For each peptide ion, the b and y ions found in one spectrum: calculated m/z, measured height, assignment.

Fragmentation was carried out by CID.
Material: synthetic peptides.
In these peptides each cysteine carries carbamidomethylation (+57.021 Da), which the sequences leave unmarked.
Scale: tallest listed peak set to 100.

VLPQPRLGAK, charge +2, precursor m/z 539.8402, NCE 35
213.160 Th / 2 <b2>;
218.150 Th / 1 <y2>;
272.682 Th / 1 <y5^2>;
275.171 Th / 1 <y3>;
310.213 Th / 1 <b3>;
346.216 Th / 1 <b6^2>;
385.238 Th / 1 <y7^2>;
388.255 Th / 1 <y4>;
402.758 Th / 1 <b7^2>;
431.269 Th / 1 <b8^2>;
433.764 Th / 100 <y8^2>;
438.271 Th / 1 <b4>;
466.787 Th / 1 <b9^2>;
490.306 Th / 4 <y9^2>;
535.324 Th / 1 <b5>;
544.357 Th / 1 <y5>;
641.409 Th / 9 <y6>;
691.425 Th / 1 <b6>;
769.468 Th / 1 <y7>;
804.509 Th / 1 <b7>;
861.531 Th / 1 <b8>;
866.521 Th / 15 <y8>;
932.568 Th / 1 <b9>

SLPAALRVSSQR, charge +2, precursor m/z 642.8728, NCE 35
201.123 Th / 4 <b2>;
298.176 Th / 3 <b3>;
303.178 Th / 3 <y2>;
355.221 Th / 1 <b7^2>;
366.709 Th / 3 <y6^2>;
369.213 Th / 1 <b4>;
390.210 Th / 11 <y3>;
423.251 Th / 4 <y7^2>;
440.250 Th / 4 <b5>;
448.272 Th / 1 <b9^2>;
458.770 Th / 7 <y8^2>;
477.242 Th / 17 <y4>;
491.788 Th / 1 <b10^2>;
494.288 Th / 2 <y9^2>;
542.815 Th / 100 <y10^2>;
553.334 Th / 6 <b6>;
576.310 Th / 35 <y5>;
599.357 Th / 7 <y11^2>;
709.436 Th / 15 <b7>;
732.411 Th / 3 <y6>;
808.504 Th / 6 <b8>;
845.495 Th / 4 <y7>;
895.536 Th / 5 <b9>;
916.532 Th / 1 <y8>;
982.568 Th / 3 <b10>;
987.569 Th / 1 <y9>;
1084.622 Th / 7 <y10>;
1110.627 Th / 34 <b11>

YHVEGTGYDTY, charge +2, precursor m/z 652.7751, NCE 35
182.081 Th / 1 <y1>;
283.129 Th / 15 <y2>;
293.635 Th / 1 <b5^2>;
301.130 Th / 8 <b2>;
344.158 Th / 1 <b6^2>;
398.156 Th / 5 <y3>;
400.198 Th / 8 <b3>;
454.201 Th / 1 <b8^2>;
511.714 Th / 5 <b9^2>;
529.241 Th / 14 <b4>;
561.219 Th / 3 <y4>;
562.238 Th / 100 <b10^2>;
571.243 Th / 1 <y10^2>;
586.262 Th / 4 <b5>;
618.241 Th / 7 <y5>;
687.310 Th / 17 <b6>;
719.288 Th / 3 <y6>;
744.331 Th / 7 <b7>;
776.310 Th / 9 <y7>;
905.352 Th / 4 <y8>;
907.394 Th / 29 <b8>;
1004.421 Th / 3 <y9>;
1022.421 Th / 29 <b9>;
1123.469 Th / 31 <b10>;
1141.480 Th / 1 <y10>

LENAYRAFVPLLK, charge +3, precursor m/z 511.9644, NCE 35
147.113 Th / 1 <y1>;
187.144 Th / 1 <y3^2>;
235.670 Th / 1 <y4^2>;
243.134 Th / 13 <b2>;
260.197 Th / 1 <y2>;
285.205 Th / 1 <y5^2>;
357.177 Th / 2 <b3>;
373.281 Th / 1 <y3>;
374.193 Th / 2 <b6^2>;
394.257 Th / 1 <y7^2>;
409.711 Th / 6 <b7^2>;
428.214 Th / 1 <b4>;
470.334 Th / 5 <y4>;
472.308 Th / 2 <y8^2>;
483.246 Th / 1 <b8^2>;
532.780 Th / 1 <b9^2>;
553.840 Th / 7 <y9^2>;
569.402 Th / 2 <y5>;
581.306 Th / 1 <b10^2>;
589.358 Th / 7 <y10^2>;
591.277 Th / 1 <b5>;
637.848 Th / 3 <b11^2>;
646.380 Th / 100 <y11^2>;
694.390 Th / 1 <b12^2>;
710.901 Th / 19 <y12^2>;
716.471 Th / 8 <y6>;
747.378 Th / 1 <b6>;
787.508 Th / 2 <y7>;
818.416 Th / 1 <b7>;
965.484 Th / 1 <b8>;
1064.552 Th / 1 <b9>;
1274.689 Th / 1 <b11>

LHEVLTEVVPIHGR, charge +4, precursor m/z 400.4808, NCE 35
116.574 Th / 1 <y2^2>;
126.079 Th / 1 <b2^2>;
161.433 Th / 1 <y4^3>;
175.119 Th / 2 <y1>;
185.103 Th / 15 <y3^2>;
190.600 Th / 1 <b3^2>;
193.784 Th / 1 <y5^3>;
232.140 Th / 9 <y2>;
240.134 Th / 1 <b4^2>;
241.645 Th / 1 <y4^2>;
251.150 Th / 14 <b2>;
259.829 Th / 4 <y7^3>;
290.172 Th / 54 <y5^2>;
296.676 Th / 22 <b5^2>;
302.843 Th / 11 <y8^3>;
336.526 Th / 82 <y9^3>;
339.706 Th / 32 <y6^2>;
347.200 Th / 45 <b6^2>;
369.199 Th / 23 <y3>;
374.221 Th / 2 <y10^3>;
380.193 Th / 7 <b3>;
389.240 Th / 100 <y7^2>;
407.243 Th / 1 <y11^3>;
411.721 Th / 15 <b7^2>;
453.761 Th / 56 <y8^2>;
461.256 Th / 15 <b8^2>;
475.601 Th / 1 <b13^3>;
479.261 Th / 16 <b4>;
482.283 Th / 3 <y4>;
504.285 Th / 35 <y9^2>;
510.790 Th / 3 <b9^2>;
559.316 Th / 1 <b10^2>;
560.827 Th / 1 <y10^2>;
579.336 Th / 22 <y5>;
592.345 Th / 29 <b5>;
610.362 Th / 1 <y11^2>;
674.883 Th / 1 <y12^2>;
678.405 Th / 1 <y6>;
684.388 Th / 1 <b12^2>;
693.393 Th / 7 <b6>;
743.412 Th / 1 <y13^2>;
777.473 Th / 1 <y7>;
822.436 Th / 3 <b7>;
906.516 Th / 1 <y8>;
921.504 Th / 1 <b8>

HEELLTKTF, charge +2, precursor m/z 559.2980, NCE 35
166.086 Th / 5 <y1>;
255.121 Th / 1 <b4^2>;
267.109 Th / 52 <b2>;
267.134 Th / 52 <y2>;
305.184 Th / 1 <y5^2>;
361.726 Th / 1 <y6^2>;
362.187 Th / 1 <b6^2>;
395.229 Th / 12 <y3>;
396.151 Th / 9 <b3>;
426.235 Th / 5 <b7^2>;
426.247 Th / 5 <y7^2>;
476.759 Th / 61 <b8^2>;
496.277 Th / 12 <y4>;
509.235 Th / 17 <b4>;
609.361 Th / 8 <y5>;
622.320 Th / 40 <b5>;
722.445 Th / 11 <y6>;
723.367 Th / 44 <b6>;
851.462 Th / 100 <b7>;
851.487 Th / 100 <y7>;
952.510 Th / 2 <b8>;
980.530 Th / 12 <y8>

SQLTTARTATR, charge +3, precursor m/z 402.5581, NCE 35
174.106 Th / 1 <y3^2>;
175.119 Th / 1 <y1>;
216.098 Th / 15 <b2>;
224.629 Th / 1 <y4^2>;
276.167 Th / 1 <y2>;
302.680 Th / 1 <y5^2>;
329.182 Th / 3 <b3>;
338.198 Th / 1 <y6^2>;
347.204 Th / 1 <y3>;
379.711 Th / 1 <b7^2>;
388.722 Th / 4 <y7^2>;
430.230 Th / 1 <b4>;
430.235 Th / 1 <b8^2>;
439.246 Th / 24 <y8^2>;
448.251 Th / 1 <y4>;
465.754 Th / 1 <b9^2>;
495.788 Th / 100 <y9^2>;
516.278 Th / 1 <b10^2>;
531.277 Th / 1 <b5>;
559.817 Th / 1 <y10^2>;
602.314 Th / 1 <b6>;
604.353 Th / 1 <y5>;
675.390 Th / 1 <y6>;
758.416 Th / 1 <b7>;
859.463 Th / 1 <b8>

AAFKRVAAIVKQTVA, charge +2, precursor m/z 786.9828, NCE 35
290.150 Th / 1 <b3>;
290.171 Th / 1 <y3>;
408.248 Th / 1 <b8^2>;
415.261 Th / 1 <y8^2>;
418.230 Th / 1 <y4>;
418.245 Th / 1 <b4>;
450.779 Th / 1 <y9^2>;
464.790 Th / 1 <b9^2>;
500.314 Th / 1 <y10^2>;
514.324 Th / 2 <b10^2>;
546.325 Th / 7 <y5>;
574.346 Th / 2 <b5>;
578.364 Th / 6 <y11^2>;
578.372 Th / 6 <b11^2>;
642.401 Th / 22 <b12^2>;
642.411 Th / 22 <y12^2>;
645.393 Th / 6 <y6>;
673.414 Th / 3 <b6>;
692.925 Th / 25 <b13^2>;
715.946 Th / 2 <y13^2>;
742.459 Th / 100 <b14^2>;
744.452 Th / 8 <b7>;
751.464 Th / 5 <y14^2>;
758.477 Th / 3 <y7>;
815.489 Th / 5 <b8>;
829.514 Th / 1 <y8>;
900.551 Th / 2 <y9>;
928.573 Th / 20 <b9>;
999.620 Th / 2 <y10>;
1027.641 Th / 28 <b10>;
1155.721 Th / 15 <y11>;
1155.736 Th / 15 <b11>;
1283.795 Th / 1 <b12>;
1283.816 Th / 1 <y12>;
1384.842 Th / 1 <b13>;
1430.884 Th / 1 <y13>